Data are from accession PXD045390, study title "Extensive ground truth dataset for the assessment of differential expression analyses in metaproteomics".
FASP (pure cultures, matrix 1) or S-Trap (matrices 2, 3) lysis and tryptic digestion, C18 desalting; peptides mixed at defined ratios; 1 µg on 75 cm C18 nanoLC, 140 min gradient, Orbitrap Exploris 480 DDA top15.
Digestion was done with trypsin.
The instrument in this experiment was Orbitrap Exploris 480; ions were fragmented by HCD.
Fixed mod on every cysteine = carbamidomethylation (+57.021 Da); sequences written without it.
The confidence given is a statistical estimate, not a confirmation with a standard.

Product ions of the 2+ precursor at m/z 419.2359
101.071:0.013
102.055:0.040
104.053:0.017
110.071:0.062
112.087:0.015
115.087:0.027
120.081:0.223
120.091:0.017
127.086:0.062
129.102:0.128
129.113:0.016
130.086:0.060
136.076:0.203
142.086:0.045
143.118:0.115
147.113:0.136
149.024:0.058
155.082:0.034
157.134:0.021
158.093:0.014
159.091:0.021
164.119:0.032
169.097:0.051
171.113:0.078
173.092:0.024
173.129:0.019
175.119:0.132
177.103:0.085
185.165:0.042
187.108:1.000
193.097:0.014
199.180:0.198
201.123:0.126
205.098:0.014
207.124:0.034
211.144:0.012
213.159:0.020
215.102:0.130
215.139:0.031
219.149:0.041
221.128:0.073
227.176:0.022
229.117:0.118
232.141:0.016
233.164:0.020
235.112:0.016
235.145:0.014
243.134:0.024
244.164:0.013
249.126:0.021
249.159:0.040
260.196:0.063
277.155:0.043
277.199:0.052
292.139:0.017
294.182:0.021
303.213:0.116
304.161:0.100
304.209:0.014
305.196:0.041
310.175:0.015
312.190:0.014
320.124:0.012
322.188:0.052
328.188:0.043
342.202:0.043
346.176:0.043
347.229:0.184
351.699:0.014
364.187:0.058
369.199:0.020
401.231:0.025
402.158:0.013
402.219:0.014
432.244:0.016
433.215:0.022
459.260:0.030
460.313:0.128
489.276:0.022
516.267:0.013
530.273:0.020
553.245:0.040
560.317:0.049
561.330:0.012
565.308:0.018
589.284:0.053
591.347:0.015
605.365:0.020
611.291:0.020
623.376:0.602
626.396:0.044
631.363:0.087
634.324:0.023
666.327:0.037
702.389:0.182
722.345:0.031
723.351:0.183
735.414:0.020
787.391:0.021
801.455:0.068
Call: DVYLSLK
Posterior probability: 45%
Other contenders: DVYISLK (confidence 45%)
The I/L forms fit the peaks equally well.
Labelled peaks (first sequence): 129.10 (y1-H2O), 130.09 (y1-NH3), 136.08 (immonium Y), 147.11 (y1), 187.11 (a2), 215.10 (b2), 260.20 (y2), 312.19 (y5++), 346.18 (internal YLS-H2O), 347.23 (y3), 364.19 (internal YLS), 460.31 (y4), 605.37 (y5-H2O), 623.38 (y5)
Probably co-isolated: LLDLVAAAADKR (3+, m/z 419.25): 175.12 (y1), 227.18 (b2), 303.21 (y2), 342.20 (b3), 489.28 (y4), 560.32 (y5), 702.39 (y7), 801.46 (y8)